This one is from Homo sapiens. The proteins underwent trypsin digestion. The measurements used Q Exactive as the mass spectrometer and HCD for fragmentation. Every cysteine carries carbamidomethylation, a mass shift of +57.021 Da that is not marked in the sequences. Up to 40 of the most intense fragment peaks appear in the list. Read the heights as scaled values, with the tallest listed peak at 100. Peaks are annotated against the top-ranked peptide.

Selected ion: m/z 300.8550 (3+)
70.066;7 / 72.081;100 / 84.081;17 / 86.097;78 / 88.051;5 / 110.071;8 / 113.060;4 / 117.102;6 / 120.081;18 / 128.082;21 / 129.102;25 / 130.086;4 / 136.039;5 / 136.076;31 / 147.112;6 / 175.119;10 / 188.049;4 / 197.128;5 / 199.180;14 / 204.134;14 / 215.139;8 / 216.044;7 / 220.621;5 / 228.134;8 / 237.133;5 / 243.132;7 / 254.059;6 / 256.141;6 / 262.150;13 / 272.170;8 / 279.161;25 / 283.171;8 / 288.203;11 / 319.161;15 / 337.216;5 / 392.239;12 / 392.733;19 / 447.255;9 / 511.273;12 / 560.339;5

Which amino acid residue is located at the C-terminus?
Lysine (K).

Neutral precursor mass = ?
Multiplying (m/z − 1.00728) by 3 gives a neutral mass of 899.543 Da.

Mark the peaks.
147.112 is y1+ +K, 204.134 is y2+ +G, 319.161 is y3+ +N(+0.98), 447.255 is y4+ +K, 560.339 is y5+ +I, 337.216 is y6++ +L, 228.134 is b2+ +VQ, 129.102 is y1-H2O+, 130.086 is y1-NH3+, 392.733 is y7-NH3++, 72.081 is immonium V, 84.081 is immonium K-NH3, 86.097 is immonium L/I

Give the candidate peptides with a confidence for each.
VQLIKN(+0.98)GK 99%

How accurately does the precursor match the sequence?
Against the calculated m/z of 300.8553, the error is -0.9 ppm.

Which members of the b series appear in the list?
b2.